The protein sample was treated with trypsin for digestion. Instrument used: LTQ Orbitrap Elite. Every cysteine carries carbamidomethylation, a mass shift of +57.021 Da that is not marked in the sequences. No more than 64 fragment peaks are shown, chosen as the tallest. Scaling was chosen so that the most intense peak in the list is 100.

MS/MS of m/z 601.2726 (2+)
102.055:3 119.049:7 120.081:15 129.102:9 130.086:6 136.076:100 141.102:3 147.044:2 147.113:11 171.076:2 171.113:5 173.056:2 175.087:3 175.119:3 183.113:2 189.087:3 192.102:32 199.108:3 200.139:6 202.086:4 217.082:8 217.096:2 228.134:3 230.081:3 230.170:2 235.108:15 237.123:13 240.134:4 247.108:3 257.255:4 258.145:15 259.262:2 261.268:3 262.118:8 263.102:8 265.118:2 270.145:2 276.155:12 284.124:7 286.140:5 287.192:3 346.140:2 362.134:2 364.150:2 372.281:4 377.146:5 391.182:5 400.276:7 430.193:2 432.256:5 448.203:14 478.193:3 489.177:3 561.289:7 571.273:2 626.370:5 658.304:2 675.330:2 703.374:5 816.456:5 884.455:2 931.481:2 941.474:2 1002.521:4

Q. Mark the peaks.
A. 147.113 y1 +K, 276.155 y2 +E, 391.182 y3 +D, 448.203 y4 +G, 561.289 y5 +I, 675.330 y6 +N, 265.118 b2 +YT, 129.102 y1-H2O, 130.086 y1-NH3, 258.145 y2-H2O, 430.193 y4-H2O, 658.304 y6-NH3, 247.108 b2-H2O, 362.134 b3-H2O, 237.123 a2, 171.113 int(IG), 173.056 int(GD), 189.087 int(TD-CO), 200.139 int(NI-CO), 217.082 int(TD), 228.134 int(NI), 235.108 int(DF-CO), 262.118 int(FN), 263.102 int(DF), 286.140 int(IGD), 346.140 int(TDF-H2O), 364.150 int(TDF), 377.146 int(DFN), 478.193 int(TDFN), 102.055 immonium E, 120.081 immonium F, 136.076 immonium Y

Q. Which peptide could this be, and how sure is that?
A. YTDFNIGDEK
Confidence: firm

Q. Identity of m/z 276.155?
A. Ion: y2. m/z: 276.155. Corresponds to the last 2 residues (EK), charge 1+.

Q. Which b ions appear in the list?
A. b2.

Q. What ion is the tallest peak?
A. The annotation at m/z 136.076 is immonium Y, which stands for the immonium ion of tyrosine.

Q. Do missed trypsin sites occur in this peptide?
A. There are none.